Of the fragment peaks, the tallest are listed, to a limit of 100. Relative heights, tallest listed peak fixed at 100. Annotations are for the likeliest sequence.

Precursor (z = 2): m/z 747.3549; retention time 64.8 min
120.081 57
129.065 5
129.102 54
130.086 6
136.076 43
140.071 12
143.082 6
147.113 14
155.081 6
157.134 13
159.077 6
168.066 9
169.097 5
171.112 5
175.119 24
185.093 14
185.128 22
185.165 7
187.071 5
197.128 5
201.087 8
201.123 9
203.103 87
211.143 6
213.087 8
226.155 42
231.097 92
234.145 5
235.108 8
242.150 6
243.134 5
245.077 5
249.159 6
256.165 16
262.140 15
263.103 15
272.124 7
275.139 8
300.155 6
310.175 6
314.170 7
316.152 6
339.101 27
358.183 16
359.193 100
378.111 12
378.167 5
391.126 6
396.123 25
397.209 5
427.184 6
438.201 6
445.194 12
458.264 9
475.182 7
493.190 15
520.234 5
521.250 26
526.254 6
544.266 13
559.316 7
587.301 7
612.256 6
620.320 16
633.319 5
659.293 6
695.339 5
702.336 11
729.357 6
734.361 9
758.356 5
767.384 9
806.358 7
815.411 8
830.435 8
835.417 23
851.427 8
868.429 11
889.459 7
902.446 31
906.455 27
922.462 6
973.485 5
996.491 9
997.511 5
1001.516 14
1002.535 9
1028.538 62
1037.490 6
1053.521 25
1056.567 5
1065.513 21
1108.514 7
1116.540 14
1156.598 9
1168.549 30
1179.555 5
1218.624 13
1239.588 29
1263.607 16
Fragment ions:
m/z 262.140: y2
m/z 359.193: y3
m/z 458.264: y4
m/z 587.301: y5
m/z 702.336: y6
m/z 815.411: y7
m/z 902.446: y8
m/z 1001.516: y9
m/z 1116.540: y10
m/z 1263.607: y11
m/z 231.097: b2
m/z 378.167: b3
m/z 493.190: b4
m/z 213.087: b2-H2O
m/z 475.182: b4-H2O
m/z 203.103: a2
m/z 316.152: SLD internal
m/z 445.194: SLDE internal
m/z 120.081: imm. F
Proposed sequence: TEFDVSLDEVPKD - 99%
Elemental formula: C65H100N14O26; Calculated monoisotopic mass: 1492.6933 Da; Cleavages seen: 10 of 12; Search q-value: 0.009; Neutral mass: 1492.695 Da; Peptide ends: one end was not made by the enzyme

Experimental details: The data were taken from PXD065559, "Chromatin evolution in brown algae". Digested with trypsin. The data were collected using HCD fragmentation.